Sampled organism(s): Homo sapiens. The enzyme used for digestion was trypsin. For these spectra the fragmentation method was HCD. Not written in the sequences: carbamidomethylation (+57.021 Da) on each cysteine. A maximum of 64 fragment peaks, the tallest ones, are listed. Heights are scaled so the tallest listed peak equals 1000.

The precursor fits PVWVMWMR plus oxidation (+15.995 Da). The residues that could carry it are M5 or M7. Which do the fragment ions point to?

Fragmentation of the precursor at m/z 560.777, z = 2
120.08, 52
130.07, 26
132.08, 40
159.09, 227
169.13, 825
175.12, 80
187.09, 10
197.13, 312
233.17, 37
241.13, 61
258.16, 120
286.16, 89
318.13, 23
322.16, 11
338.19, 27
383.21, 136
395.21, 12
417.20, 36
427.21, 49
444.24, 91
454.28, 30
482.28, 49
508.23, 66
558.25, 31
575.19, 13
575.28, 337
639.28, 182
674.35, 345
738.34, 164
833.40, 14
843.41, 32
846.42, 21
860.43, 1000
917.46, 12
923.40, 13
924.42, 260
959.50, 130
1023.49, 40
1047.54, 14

Result: site M7, PVWVMWM(ox)R. Ion evidence (y2 at 322.16 and y3 at 508.23) fits M7, not M5.

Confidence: high, 99%
Ions assigned: y6-CH4SO = 860.43, a2 = 169.13, y5-CH4SO = 674.35, y4-CH4SO = 575.28, b2 = 197.13, y6 = 924.42, immonium W = 159.09, y4 = 639.28, y5 = 738.34, b3 = 383.21, y7-CH4SO = 959.50, int(VW-CO) = 258.16, y3-CH4SO = 444.24, int(VW) = 286.16, y1 = 175.12, y3 = 508.23, b4 = 482.28, y7 = 1023.49, int(WVM) = 417.20, a4 = 454.28, int(MW) = 318.13, y2 = 322.16